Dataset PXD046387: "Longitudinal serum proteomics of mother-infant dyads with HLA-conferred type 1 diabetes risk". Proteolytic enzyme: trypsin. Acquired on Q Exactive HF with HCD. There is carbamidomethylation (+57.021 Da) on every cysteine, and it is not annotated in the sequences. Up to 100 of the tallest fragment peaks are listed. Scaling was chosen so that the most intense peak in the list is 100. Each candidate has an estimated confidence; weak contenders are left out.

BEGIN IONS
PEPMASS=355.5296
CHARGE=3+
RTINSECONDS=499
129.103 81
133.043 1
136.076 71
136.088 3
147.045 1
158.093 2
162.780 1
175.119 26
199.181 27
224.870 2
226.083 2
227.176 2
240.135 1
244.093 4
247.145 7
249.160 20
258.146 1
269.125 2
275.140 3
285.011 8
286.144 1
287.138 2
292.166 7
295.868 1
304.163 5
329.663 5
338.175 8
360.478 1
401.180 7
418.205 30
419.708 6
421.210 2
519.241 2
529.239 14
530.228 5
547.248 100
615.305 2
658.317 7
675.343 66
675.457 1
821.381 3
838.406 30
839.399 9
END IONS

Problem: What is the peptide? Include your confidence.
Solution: IIYKENER
Confidence in the match: firm, 99%

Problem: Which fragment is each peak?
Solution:
136.076,immonium Y
158.093,y(1)-17
175.119,y(1)
199.181,a(2)
226.083,int EN-18
227.176,b(2)
240.135,int KE-18
244.093,int EN
258.146,int KE
287.138,y(2)-17
292.166,int YK
304.163,y(2)
329.663,y(5)-17(2+)
338.175,y(5)(2+)
401.180,y(3)-17
418.205,y(3)
419.708,y(6)(2+)
421.210,int YKE
529.239,y(4)-18
547.248,y(4)
658.317,y(5)-17
675.343,y(5)
821.381,y(6)-17
838.406,y(6)

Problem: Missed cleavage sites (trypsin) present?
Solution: 1 (after K4).

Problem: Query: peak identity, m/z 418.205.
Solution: The ion y(3) gives the peak at m/z 418.205; it corresponds to the last 3 residues (NER), charge 1+.

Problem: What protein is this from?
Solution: Complement factor H (CFH, P08603), residues 225 to 232.

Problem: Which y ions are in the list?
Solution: y1, y2, y3, y4, y5 and y6.